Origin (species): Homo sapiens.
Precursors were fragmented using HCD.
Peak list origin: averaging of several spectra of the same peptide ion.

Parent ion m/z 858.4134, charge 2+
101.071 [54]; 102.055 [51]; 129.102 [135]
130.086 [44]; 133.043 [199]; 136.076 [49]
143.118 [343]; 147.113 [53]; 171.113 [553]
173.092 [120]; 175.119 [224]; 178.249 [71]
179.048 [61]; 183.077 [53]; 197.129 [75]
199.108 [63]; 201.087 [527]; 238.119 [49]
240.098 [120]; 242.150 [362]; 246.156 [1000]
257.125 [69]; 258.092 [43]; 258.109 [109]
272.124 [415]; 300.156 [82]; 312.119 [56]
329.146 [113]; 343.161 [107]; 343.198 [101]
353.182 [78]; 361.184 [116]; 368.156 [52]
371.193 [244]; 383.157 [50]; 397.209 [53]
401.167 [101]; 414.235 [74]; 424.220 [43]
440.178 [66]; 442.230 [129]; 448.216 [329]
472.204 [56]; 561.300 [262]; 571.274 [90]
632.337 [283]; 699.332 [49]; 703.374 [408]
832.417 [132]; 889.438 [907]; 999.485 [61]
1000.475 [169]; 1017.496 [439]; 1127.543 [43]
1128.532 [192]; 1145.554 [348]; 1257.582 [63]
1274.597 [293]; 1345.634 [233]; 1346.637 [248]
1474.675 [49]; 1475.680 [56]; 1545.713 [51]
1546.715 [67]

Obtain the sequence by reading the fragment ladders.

For precursor m/z 858.4134 and charge 2+: neutral mass 1714.812 Da.

Start at 19.018 (water plus a proton) and follow the y series from the C-terminus:
y1 175.119: +156.101 = R
y2 246.156: +71.037 = A
y3 361.184: +115.028 = D
y4 448.216: +87.032 = S
y5 561.300: +113.084 = L/I
y6 632.337: +71.037 = A
y7 703.374: +71.037 = A
y8 832.417: +129.043 = E
y9 889.438: +57.021 = G
y10 1017.496: +128.058 = Q
y11 1145.554: +128.058 = Q
y12 1274.597: +129.043 = E
y13 1345.634: +71.037 = A
y14 1474.675: +129.041 = E
y15 1545.713: +71.038 = A
Mass difference, last y ion to MH+: 170.11 = a gap consistent with A + V, or G + L/I

Stepping through the b ions from the N-terminus, beginning from a proton (1.007):
b2 171.113: +170.106 = a gap consistent with A + V, or G + L/I
b3 242.150: +71.037 = A
b4 371.193: +129.043 = E
b5 442.230: +71.037 = A
b6 571.274: +129.044 = E
b7 699.332: +128.058 = Q

So far the sequence reads [170.106 Da]AEAEQQGEAALSDAR, with masses in place of the unread parts. I and L are not distinguished.

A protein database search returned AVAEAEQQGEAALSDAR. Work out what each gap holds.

170.106: AV, 170.106 by calculation
Calculated mass 1714.812 Da; observed 1714.812 Da.

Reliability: 99%
Peak annotations: y2 = 246.156, y9 = 889.438, b2 = 171.113, int(AE) = 201.087, y10 = 1017.496, int(AEA) = 272.124, y7 = 703.374, b3 = 242.150, y11 = 1145.554, a2 = 143.118, y4 = 448.216, y12 = 1274.597, y6 = 632.337, y5 = 561.300, y13 isotope = 1346.637, b4 = 371.193, y13 = 1345.634, y1 = 175.119, y11-NH3 = 1128.532, y10-NH3 = 1000.475, y8 = 832.417, b5 = 442.230, int(AE-CO) = 173.092, int(EQ-H2O) = 240.098, y3 = 361.184, int(AEQ) = 329.146, int(EQ) = 258.109, a4 = 343.198, int(AEAE) = 401.167, b6 = 571.274, int(VAE) = 300.156, b4-H2O = 353.182, a5 = 414.235, int(QQ) = 257.125, y15 isotope = 1546.715, y12-NH3 = 1257.582, y10-H2O = 999.485, y14 isotope = 1475.680, immonium Q = 101.071, int(AE-H2O) = 183.077, immonium E = 102.055, y15 = 1545.713, y14 = 1474.675, b7 = 699.332, y11-H2O = 1127.543, b5-H2O = 424.220